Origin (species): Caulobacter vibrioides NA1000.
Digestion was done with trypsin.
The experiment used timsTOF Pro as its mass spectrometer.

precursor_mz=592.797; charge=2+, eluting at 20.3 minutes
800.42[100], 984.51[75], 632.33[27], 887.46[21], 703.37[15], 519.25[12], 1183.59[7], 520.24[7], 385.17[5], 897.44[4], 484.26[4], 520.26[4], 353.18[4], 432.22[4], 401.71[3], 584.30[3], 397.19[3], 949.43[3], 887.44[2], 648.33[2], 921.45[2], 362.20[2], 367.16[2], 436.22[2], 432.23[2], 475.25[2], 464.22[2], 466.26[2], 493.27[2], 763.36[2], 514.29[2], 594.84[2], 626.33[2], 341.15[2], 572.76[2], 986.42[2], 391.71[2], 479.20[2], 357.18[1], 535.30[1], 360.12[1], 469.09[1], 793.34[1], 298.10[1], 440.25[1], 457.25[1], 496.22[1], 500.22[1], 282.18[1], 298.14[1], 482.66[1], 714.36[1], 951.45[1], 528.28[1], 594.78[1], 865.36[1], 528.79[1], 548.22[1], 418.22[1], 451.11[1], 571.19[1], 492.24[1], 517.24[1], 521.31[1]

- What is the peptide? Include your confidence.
  1. EAPSPALSAEGR, probability 99%

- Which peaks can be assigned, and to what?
  800.42 -> y8, 984.51 -> y10, 632.33 -> y6, 887.46 -> y9, 703.37 -> y7, 519.25 -> y5, 385.17 -> b4, 353.18 -> int(APSP), 432.22 -> y4, 584.30 -> p-NH3++, 648.33 -> b7-H2O, 367.16 -> b4-H2O, 464.22 -> b5-H2O, 466.26 -> int(PSPAL), 391.71 -> y8-H2O++, 357.18 -> a4, 440.25 -> int(PALSA), 282.18 -> int(PAL), 298.14 -> b3, 528.28 -> y11++

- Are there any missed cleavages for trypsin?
  None present.

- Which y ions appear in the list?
  y4, y5, y6, y7, y8, y9, y10 and y11.

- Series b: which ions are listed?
  b3 and b4.

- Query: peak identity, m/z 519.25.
  The m/z 519.25 peak is y5, meaning the last 5 residues (SAEGR), charge 1+.